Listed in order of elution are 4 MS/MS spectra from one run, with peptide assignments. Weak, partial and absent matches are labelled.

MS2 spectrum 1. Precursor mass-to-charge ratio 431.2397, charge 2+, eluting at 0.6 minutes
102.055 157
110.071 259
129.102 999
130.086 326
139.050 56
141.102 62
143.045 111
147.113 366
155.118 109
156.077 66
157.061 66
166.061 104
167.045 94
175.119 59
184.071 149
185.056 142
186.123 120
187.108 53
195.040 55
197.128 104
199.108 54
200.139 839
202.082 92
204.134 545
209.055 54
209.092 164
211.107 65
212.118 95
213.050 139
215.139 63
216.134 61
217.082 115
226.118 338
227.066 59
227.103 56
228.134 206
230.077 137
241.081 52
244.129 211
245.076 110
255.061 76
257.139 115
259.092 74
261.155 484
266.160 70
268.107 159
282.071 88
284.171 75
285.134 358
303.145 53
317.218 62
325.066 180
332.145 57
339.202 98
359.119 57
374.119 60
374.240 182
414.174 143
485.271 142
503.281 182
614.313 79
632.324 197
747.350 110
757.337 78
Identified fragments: y1 +K 147.11, y2 +N 261.16, y3 +L 374.24, y4 +E 503.28, y5 +E 632.32, y1-H2O 129.10, y1-NH3 130.09, y2-NH3 244.13, y4-H2O 485.27, y5-H2O 614.31, imm. E 102.06
Peptide call: KTEELNK (90%)
Intensity explained: 33%
Backbone bonds with an ion: 5 of 6
Organism: Homo sapiens
Residues the ladder does not order: K1-T2

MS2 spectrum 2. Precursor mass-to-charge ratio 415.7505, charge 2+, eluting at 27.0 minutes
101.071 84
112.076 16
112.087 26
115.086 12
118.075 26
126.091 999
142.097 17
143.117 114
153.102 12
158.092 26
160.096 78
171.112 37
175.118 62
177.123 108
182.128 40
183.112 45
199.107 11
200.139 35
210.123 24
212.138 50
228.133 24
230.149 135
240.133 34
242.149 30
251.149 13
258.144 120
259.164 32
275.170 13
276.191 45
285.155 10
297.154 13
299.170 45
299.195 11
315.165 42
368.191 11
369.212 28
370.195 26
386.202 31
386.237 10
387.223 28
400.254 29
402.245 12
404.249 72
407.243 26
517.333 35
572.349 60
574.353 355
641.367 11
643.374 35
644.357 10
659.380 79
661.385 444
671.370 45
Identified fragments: -
Peptide call: unassigned

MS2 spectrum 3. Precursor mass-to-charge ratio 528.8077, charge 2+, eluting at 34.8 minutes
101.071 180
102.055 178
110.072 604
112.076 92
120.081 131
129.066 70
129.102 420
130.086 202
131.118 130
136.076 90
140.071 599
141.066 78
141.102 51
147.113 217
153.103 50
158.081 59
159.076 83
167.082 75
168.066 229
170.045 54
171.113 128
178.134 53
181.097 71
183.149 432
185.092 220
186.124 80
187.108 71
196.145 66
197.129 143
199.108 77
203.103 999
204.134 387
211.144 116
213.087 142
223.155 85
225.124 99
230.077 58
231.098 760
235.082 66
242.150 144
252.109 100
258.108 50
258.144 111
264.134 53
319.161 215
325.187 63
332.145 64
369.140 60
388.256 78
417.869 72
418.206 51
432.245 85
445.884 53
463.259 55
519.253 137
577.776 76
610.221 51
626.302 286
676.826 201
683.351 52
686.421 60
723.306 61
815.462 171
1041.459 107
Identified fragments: y1 +K 147.11, y3 +LQ 388.26, y7 686.42, y8 +E 815.46, b2 +IQ 242.15, y1-H2O 129.10, y1-NH3 130.09, y2-NH3 258.14, y9-H2O++ 463.26, b2-NH3 225.12, imm. Q 101.07, imm. E 102.06
Peptide call: IQEGAAVLQK (70%); else anything else (30%)
Further peaks fit a co-eluting peptide: TETPLNDENHIDGK/3 at m/z 528.25, with y2 204.13, b2 231.10, y3 319.16, b3 332.15, y4 432.25, y6 683.35, y9 1041.46

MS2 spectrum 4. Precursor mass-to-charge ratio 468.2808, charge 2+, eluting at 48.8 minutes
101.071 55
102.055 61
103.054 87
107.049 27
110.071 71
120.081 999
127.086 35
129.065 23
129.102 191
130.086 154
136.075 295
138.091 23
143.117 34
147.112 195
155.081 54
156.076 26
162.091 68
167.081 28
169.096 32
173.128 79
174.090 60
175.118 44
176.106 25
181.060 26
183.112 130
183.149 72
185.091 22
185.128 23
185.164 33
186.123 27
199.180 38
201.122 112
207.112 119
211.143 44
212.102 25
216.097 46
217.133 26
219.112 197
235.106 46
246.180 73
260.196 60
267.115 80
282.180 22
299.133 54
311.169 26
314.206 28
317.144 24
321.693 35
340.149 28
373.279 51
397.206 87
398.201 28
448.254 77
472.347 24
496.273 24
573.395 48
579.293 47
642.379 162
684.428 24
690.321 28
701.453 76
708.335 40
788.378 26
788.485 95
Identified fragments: y1 +K 147.11, y2 +L 260.20, y4 +GM 448.25, y7 +AIR 788.49, b2 +FA 219.11, y1-H2O 129.10, y1-NH3 130.09, imm. F 120.08
Peptide call: FAIRGMLK (65%); else anything else (35%)

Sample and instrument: Peptides were generated by digestion with trypsin. Fragmentation was carried out by HCD, with Q Exactive as the instrument.